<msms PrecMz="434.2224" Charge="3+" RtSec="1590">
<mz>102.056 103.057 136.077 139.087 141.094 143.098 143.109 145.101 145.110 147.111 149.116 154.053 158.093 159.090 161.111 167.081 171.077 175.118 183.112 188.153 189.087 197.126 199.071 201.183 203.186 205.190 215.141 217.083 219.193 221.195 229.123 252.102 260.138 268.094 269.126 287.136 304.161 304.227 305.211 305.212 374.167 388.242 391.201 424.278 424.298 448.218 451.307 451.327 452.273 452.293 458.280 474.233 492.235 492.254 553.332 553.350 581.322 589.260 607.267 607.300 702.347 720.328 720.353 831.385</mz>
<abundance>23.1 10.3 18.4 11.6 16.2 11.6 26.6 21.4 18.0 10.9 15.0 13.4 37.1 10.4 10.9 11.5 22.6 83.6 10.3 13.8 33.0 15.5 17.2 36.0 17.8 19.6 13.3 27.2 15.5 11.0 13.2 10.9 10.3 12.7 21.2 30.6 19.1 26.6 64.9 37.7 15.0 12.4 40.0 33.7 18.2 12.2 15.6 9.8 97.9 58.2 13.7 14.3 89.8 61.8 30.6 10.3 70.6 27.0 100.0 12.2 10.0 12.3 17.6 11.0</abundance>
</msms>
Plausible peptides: {"[iTRAQ8plex]-FELDTSER": "99%"}
Modifications: an iTRAQ 8-plex tag on the N-terminus | Error: -12.3 ppm | Bonds covered: 7 of 7 | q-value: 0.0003 | Protein match: Dolichyl-diphosphooligosaccharide--protein glycosyltransferase subunit 2 (RPN2, A0ABI8AH34) | Location: 503-510 | Order taken from the database: none
Labelled peaks:
158.093 y1-NH3
171.077 int. TS-H2O
175.118 y1
189.087 int. TS
199.071 int. DT-H2O
217.083 int. DT
287.136 y2-NH3
304.161 y2
305.212 cleaved tag
374.167 y3-NH3
391.201 y3
424.278 a1
452.273 b1
474.233 y4-H2O
492.235 y4
553.332 a2
581.322 b2
589.260 y5-H2O
607.267 y5
702.347 y6-H2O
720.353 y6
831.385 y7-H2O

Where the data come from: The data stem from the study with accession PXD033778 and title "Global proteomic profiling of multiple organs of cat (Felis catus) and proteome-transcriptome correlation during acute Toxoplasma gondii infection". The sample comes from Felis catus. Recorded for this sample: time: 7 days post-infection. The enzyme used for digestion was trypsin. Measured on TripleTOF 5600.